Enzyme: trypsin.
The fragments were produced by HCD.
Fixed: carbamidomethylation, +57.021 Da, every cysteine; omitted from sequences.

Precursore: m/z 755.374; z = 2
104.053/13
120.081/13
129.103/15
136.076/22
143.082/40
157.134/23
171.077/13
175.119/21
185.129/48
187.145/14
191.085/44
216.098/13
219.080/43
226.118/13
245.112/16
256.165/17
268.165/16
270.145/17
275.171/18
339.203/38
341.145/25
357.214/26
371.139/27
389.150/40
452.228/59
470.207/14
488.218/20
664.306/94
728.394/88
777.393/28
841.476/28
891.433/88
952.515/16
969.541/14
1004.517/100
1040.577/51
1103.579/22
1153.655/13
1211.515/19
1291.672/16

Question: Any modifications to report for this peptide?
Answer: No, nothing to report.

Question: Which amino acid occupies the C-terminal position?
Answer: Arginine (R).

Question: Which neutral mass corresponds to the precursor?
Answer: 1508.733 Da, found by subtracting 1.00728 from the m/z and multiplying the difference by 2.

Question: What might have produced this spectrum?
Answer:
* SMSTVINLPDGGYR 99%

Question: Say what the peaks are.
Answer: immonium M 104.053 | immonium Y 136.076 | y1 175.119 | a2 191.085 | b2 219.080 | b4-H2O 389.150 | y4 452.228 | b5-H2O 488.218 | y6 664.306 | y7 777.393 | y8 891.433 | y9 1004.517 | y10 1103.579 | y12 1291.672

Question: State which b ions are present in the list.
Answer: b2.

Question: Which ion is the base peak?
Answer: m/z 1004.517 is due to y9, that is, the last 9 residues (INLPDGGYR), charge 1+.